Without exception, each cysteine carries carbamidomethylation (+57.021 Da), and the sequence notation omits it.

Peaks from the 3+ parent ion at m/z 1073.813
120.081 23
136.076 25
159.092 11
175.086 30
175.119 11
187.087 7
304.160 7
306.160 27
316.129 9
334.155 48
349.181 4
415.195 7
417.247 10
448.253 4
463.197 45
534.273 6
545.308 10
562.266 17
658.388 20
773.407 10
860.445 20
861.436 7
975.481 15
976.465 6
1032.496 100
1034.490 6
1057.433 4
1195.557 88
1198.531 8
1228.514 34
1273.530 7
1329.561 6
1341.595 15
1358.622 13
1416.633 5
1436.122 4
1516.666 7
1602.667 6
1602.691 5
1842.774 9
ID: FWEVISDEHCIDATGTYYGDSDLQLER (99%)
PTMs: only the fixed ones
Elemental formula: C141H203N35O50S
Protein: Tubulin beta-2 chain (betaTub85D, P61857)
Precursor neutral mass: 3218.417 Da
Peak labels: 175.119 = y1 +R, 304.160 = y2 +E, 417.247 = y3 +L, 545.308 = y4 +Q, 658.388 = y5 +L, 773.407 = y6 +D, 860.445 = y7 +S, 975.481 = y8 +D, 1032.496 = y9 +G, 1195.557 = y10 +Y, 1358.622 = y11 +Y, 334.155 = b2 +FW, 463.197 = b3 +E, 562.266 = b4 +V, 1416.633 = b11, 1602.691 = b13 +DA, 1341.595 = y11-NH3, 306.160 = a2, 534.273 = a4, 316.129 = internal-WE, 415.195 = internal-WEV, 120.081 = immonium F, 136.076 = immonium Y, 159.092 = immonium W

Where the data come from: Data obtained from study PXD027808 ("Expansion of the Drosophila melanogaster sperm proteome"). The sample comes from Drosophila melanogaster. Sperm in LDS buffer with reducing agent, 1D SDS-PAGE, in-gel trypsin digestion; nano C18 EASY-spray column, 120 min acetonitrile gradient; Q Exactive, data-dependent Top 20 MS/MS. Experimental condition: strain: w1118; material: sperm from seminal vesicles; time: 7 days old; medium: cornmeal medium. The proteins had been digested by trypsin. Analysis was carried out on Q Exactive.